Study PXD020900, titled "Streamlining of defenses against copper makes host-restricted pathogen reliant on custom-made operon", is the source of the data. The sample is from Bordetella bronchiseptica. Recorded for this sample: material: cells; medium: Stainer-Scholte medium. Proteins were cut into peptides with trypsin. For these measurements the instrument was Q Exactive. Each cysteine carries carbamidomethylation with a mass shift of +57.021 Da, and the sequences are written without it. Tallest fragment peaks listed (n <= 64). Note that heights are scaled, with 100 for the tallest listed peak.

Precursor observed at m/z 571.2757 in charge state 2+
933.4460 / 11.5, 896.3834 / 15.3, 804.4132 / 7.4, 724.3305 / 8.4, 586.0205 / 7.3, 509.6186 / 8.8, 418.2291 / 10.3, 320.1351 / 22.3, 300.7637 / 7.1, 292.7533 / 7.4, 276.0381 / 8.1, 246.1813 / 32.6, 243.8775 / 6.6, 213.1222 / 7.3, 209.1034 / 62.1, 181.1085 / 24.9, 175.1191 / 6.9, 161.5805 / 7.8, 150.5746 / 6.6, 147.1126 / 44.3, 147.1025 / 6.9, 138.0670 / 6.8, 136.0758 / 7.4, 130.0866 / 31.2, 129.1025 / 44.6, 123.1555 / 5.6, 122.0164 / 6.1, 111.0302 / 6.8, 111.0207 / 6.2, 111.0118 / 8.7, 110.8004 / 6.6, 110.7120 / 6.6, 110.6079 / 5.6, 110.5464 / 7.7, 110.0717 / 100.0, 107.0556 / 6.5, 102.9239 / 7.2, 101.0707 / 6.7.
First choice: HAEGLTDGDVK [high, 99%]
Modified residues: none; Theoretical neutral mass: 1140.5411 Da; Matched intensity: 70%; Bonds covered: 5 of 10; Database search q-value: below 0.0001; From protein: oxoglutarate dehydrogenase (succinyl-transferring) (sucA, A0ABR4RIU2); Organism: Bordetella bronchiseptica; Observed mass: 1140.537 Da; Residues whose order the peaks leave open: H1-A2, G4-D7, G8-D9
Ions assigned:
933.4460 / 11.5 "y9", 896.3834 / 15.3 "b9", 804.4132 / 7.4 "y8", 724.3305 / 8.4 "b7", 586.0205 / 7.3 "?", 509.6186 / 8.8 "?", 418.2291 / 10.3 "y4", 320.1351 / 22.3 "b3-H2O", 300.7637 / 7.1 "?", 292.7533 / 7.4 "?", 276.0381 / 8.1 "?", 246.1813 / 32.6 "y2", 243.8775 / 6.6 "?", 213.1222 / 7.3 "?", 209.1034 / 62.1 "b2", 181.1085 / 24.9 "a2", 175.1191 / 6.9 "?", 161.5805 / 7.8 "?", 150.5746 / 6.6 "?", 147.1126 / 44.3 "y1", 147.1025 / 6.9 "?", 138.0670 / 6.8 "?", 136.0758 / 7.4 "?", 130.0866 / 31.2 "y1-NH3", 129.1025 / 44.6 "y1-H2O", 123.1555 / 5.6 "?", 122.0164 / 6.1 "?", 111.0302 / 6.8 "?", 111.0207 / 6.2 "?", 111.0118 / 8.7 "?", 110.8004 / 6.6 "?", 110.7120 / 6.6 "?", 110.6079 / 5.6 "?", 110.5464 / 7.7 "?", 110.0717 / 100.0 "imm H", 107.0556 / 6.5 "?", 102.9239 / 7.2 "?", 101.0707 / 6.7 "?".